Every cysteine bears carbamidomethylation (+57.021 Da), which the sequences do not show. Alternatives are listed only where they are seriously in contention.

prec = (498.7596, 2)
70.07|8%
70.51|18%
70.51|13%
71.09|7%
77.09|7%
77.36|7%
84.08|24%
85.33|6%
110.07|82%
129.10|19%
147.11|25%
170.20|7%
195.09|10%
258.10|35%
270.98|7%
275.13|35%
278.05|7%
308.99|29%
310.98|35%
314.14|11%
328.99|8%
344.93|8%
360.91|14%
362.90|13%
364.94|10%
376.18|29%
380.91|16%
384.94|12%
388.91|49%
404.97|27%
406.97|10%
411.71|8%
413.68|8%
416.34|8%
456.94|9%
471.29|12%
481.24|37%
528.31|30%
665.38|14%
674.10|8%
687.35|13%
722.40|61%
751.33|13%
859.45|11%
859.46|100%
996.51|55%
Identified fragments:
- y(1), 147.11
- y(5), 471.29
- y(6), 528.31
- y(7), 665.38
- y(8), 722.40
- y(9), 859.46
- b(2), 275.13
- b(8), 751.33
- b(8) 2+, 376.18
- y(1)-H2O, 129.10
- b(3)-H2O, 314.14
- p, 996.51
- int. HG, 195.09
- imm P, 70.07
- imm K-NH3, 84.08
- imm H, 110.07
Peptide: HHGHGPAGVK 0.99
Modified residues: none
Molecular formula: C43H65N17O11
Calculated mass: 995.5049 Da
Error: -0.3 ppm

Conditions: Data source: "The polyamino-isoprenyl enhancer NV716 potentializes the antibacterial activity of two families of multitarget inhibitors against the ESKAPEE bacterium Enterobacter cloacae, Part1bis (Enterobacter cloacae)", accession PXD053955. The sample material stems from Enterobacter cloacae. The sample: strain: ATCC 23355; material: cell lysate; extract: streptavidin enrichment of click-labelled proteins. Proteins were cut into peptides with trypsin. Instrument for these spectra: Q Exactive Plus. The software merged each recognised isotope cluster into one peak at charge 1.